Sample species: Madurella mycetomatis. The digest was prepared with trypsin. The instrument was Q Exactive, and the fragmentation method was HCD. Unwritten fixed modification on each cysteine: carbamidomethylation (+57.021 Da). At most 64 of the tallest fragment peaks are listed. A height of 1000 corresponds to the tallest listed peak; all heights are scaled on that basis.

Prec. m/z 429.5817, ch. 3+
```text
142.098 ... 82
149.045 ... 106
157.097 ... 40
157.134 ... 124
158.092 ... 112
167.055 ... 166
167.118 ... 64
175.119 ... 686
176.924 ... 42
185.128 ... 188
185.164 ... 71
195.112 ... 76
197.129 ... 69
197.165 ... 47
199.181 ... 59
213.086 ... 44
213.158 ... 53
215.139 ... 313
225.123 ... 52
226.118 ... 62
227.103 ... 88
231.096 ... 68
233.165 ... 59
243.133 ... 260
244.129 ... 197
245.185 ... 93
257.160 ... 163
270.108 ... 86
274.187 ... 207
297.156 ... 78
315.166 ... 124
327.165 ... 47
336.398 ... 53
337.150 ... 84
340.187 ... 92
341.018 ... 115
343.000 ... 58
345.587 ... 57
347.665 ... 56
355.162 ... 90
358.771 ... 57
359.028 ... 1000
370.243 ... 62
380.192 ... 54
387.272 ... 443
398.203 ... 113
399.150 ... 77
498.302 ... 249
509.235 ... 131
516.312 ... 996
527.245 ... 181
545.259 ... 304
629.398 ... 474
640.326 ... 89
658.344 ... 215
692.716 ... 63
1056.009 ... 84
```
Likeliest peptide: KDATEILELVR
Reliability: 99%
Theoretical neutral mass: 1285.7242 Da | Precursor error: -0.7 ppm | Explained intensity: 63% | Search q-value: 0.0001 | Protein's organism: Madurella mycetomatis | Order taken from the database: K1-D2, T4-E5
Peak labels:
mz,ion
516.312,y4
175.119,y1
629.398,y5
387.272,y3
215.139,int. EI-CO
545.259,b5
243.133,int. EI
498.302,y4-H2O
658.344,b6
274.187,y2
244.129,b2
527.245,b5-H2O
257.160,y2-NH3
315.166,b3
398.203,b4-H2O
158.092,y1-NH3
640.326,b6-H2O
227.103,b2-NH3
297.156,b3-H2O
185.164,int. LV-CO
231.096,int. TE
226.118,b2-H2O
370.243,y3-NH3
213.158,int. LV
225.123,int. EI-H2O
213.086,int. TE-H2O